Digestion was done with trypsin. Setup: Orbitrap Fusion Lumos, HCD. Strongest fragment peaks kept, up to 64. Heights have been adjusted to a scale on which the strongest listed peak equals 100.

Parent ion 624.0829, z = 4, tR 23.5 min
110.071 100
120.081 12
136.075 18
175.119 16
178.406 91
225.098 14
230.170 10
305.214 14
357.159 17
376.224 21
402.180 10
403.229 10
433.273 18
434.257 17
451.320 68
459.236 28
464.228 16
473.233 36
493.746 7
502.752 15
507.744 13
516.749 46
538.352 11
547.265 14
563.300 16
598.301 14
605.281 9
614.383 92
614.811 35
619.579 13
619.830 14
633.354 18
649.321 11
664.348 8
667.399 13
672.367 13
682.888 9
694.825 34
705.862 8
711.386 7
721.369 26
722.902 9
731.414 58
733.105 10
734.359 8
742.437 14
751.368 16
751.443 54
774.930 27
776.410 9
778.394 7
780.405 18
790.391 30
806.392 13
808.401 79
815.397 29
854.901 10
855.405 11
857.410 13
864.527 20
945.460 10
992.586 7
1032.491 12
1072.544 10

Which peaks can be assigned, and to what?
mz,ion
451.32,y1 +K(tmtpro)
614.38,y2 +Y
751.44,y3 +H
376.22,y3 2+
864.53,y4 +L
992.59,y5 +Q
633.35,y7 2+ +C(cam)L
682.89,y8 2+ +V
731.41,y9 2+ +P
774.93,y10 2+ +S
434.26,b1 +(tmtpro)-E
563.30,b2 +E
664.35,b3 +T
721.37,b4 +G
808.40,b5 +S
945.46,b6 +H
473.23,b6 2+
1032.49,b7 +S
516.75,b7 2+
614.81,b9 2+ +PV
694.83,b10 2+ +C(cam)
751.37,b11 2+ +L
815.40,b12 2+ +Q
722.90,y9-NH3 2+
790.39,b5-H2O
464.23,b6-H2O 2+
507.74,b7-H2O 2+
806.39,b12-H2O 2+
780.41,a5
619.58,precursor-H2O 4+
619.83,precursor-NH3 4+
225.10,internal-SH
357.16,internal-PVC(cam)
402.18,internal-C(cam)LQ
598.30,internal-PVC(cam)LQ
711.39,internal-PVC(cam)LQL
110.07,immonium H
136.08,immonium Y
305.21,cleaved tag

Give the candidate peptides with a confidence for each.
#1 (tmtpro)-EETGSHSPVC(cam)LQLHYK(tmtpro) | 99%

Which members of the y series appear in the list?
y1, y2, y3, y4, y5, y7, y8, y9 and y10.

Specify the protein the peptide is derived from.
Autophagy-related protein 2 homolog B (ATG2B, Q96BY7), residues 635 to 650.

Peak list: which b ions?
b1, b2, b3, b4, b5, b6, b7, b9, b10, b11 and b12.

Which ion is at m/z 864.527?
m/z 864.527 is labelled y4, which refers to the last 4 residues (LHYK), charge 1+.